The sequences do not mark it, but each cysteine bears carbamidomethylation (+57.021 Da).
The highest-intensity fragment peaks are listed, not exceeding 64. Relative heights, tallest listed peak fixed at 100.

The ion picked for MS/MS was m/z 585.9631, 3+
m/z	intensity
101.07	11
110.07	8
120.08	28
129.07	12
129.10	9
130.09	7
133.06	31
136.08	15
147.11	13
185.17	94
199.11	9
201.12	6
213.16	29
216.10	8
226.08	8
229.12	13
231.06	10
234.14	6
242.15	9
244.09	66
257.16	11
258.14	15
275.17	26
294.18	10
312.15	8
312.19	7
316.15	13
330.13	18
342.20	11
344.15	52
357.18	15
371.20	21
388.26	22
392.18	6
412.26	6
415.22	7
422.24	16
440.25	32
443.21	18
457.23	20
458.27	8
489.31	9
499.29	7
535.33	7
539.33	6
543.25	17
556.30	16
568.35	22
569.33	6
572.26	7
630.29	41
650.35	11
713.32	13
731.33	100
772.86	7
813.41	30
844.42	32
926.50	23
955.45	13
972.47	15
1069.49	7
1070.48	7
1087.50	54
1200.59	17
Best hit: IVDDLLDQITSGDHSK (confidence 0.99)
Modified residues: none
Formula: C74H122N20O29
Calculated monoisotopic mass: 1754.8687 Da
Intensity explained: 65%
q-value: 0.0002
Organism: Gallus gallus
Neutral mass: 1754.867 Da
Residues the ladder does not order: I1-V2, G12-D13
Peak identities: y7 (731.33) | a2 (185.17) | internal-DQ (244.09) | y10 (1087.50) | internal-DDL (344.15) | y6 (630.29) | y8 (844.42) | b2 (213.16) | y3 (371.20) | internal-DDLL (457.23) | b4 (443.21) | internal-VDD (330.13) | y5 (543.25) | y11 (1200.59) | b5 (556.30) | internal-LDQ (357.18) | y9 (972.47) | y7-H2O (713.32) | y1 (147.11) | y9-NH3 (955.45) | internal-DL (229.12) | internal-DLL (342.20) | imm Q (101.07) | internal-DD (231.06) | internal-QI (242.15) | y1-H2O (129.10) | imm H (110.07) | internal-DQ-CO (216.10) | y10-H2O (1069.49) | y1-NH3 (130.09) | y10-NH3 (1070.48) | a4 (415.22) | y2 (234.14) | internal-DL-CO (201.12)

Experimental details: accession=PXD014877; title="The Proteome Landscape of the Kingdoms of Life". Recorded for this sample: organism: Gallus gallus; fraction: high-pH fraction 7. Enzyme used for proteolysis: trypsin. Instrument = Q Exactive; fragmentation = HCD.